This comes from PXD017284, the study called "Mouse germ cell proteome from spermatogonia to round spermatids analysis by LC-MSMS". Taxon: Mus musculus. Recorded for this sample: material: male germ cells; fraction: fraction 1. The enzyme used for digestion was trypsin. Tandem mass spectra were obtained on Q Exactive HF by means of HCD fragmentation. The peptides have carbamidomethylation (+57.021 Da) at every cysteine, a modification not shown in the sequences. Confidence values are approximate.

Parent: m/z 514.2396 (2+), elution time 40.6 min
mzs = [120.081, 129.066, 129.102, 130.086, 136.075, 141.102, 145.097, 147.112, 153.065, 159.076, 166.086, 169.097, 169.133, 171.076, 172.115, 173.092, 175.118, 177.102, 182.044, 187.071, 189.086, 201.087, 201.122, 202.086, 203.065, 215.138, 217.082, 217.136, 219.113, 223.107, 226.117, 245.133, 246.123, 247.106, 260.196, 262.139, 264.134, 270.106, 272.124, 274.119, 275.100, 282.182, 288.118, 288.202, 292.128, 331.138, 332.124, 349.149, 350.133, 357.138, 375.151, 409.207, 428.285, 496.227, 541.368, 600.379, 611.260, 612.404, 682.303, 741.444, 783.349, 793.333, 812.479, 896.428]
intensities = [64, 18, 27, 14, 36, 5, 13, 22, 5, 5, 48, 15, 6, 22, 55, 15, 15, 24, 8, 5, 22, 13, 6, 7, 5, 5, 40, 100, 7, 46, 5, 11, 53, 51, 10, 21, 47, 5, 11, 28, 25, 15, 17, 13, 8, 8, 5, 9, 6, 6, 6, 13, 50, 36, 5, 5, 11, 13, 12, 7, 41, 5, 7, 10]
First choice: MLTADSFDK
Conf.: firm
Modified residues: none
Calculated monoisotopic mass: 1026.4692 Da
Mass error: -4.4 ppm
Intensity explained: 29%
Protein match: tRNA (guanine(37)-N(1))-methyltransferase (Trmt5, Q9D0C4)
Position in protein: 138-146
Precursor neutral mass: 1026.465 Da
Stretches of unproven order: D5-S6
Identified fragments:
m/z 120.081: immonium F
m/z 129.102: y1-H2O
m/z 130.086: y1-NH3
m/z 147.112: y1
m/z 217.136: a2
m/z 245.133: b2
m/z 262.139: y2
m/z 332.124: int(DSF-H2O)
m/z 350.133: int(DSF)
m/z 375.151: int(TADS)
m/z 409.207: y3
m/z 611.260: y5
m/z 682.303: y6
m/z 783.349: y7
m/z 896.428: y8
Probable second peptide in the scan: TDAEALPALK, charge 2, m/z 514.78; its peaks: b2 217.082, y2 260.196, b3 288.118, y4 428.285, y5 541.368, y6 612.404, y7 741.444, y8 812.479